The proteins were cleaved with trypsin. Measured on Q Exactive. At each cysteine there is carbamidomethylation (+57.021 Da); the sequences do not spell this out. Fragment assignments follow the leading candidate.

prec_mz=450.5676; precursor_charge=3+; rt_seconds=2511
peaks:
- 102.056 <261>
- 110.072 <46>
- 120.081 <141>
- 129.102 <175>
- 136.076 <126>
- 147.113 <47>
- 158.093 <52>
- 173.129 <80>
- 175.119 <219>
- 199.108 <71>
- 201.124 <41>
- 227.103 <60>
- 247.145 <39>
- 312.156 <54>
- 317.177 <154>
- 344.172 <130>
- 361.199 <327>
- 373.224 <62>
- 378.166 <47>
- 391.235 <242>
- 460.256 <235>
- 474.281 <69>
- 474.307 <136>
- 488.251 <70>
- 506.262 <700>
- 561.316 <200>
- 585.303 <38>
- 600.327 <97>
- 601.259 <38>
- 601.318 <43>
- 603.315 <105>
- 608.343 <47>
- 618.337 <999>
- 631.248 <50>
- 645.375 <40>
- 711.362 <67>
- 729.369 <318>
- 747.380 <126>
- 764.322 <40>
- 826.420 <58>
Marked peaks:
175.119	y1+ +R
361.199	y2+ +W
474.281	y3+ +L
561.316	y4+ +S
618.337	y5+ +G
747.380	y6+ +E
391.235	b3+ +KYV
506.262	b4+ +D
603.315	b5+ +P
158.093	y1-NH3+
344.172	y2-NH3+
600.327	y5-H2O+
729.369	y6-H2O+
826.420	y7-H2O+
373.224	b3-H2O+
488.251	b4-H2O+
585.303	b5-H2O+
173.129	SL-CO internal
199.108	PE-CO internal
201.124	SL internal
227.103	PE internal
312.156	VDP internal
378.166	YVD internal
102.056	imm(E)
136.076	imm(Y)
Likeliest peptide: KYVDPEGSLWR
P(correct): 99%
PTMs: none
Chemical formula: C62H92N16O18
Calculated mass: 1348.6776 Da
Precursor error: +2.5 ppm
Intensity explained: 78%
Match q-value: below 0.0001
Observed mass: 1348.681 Da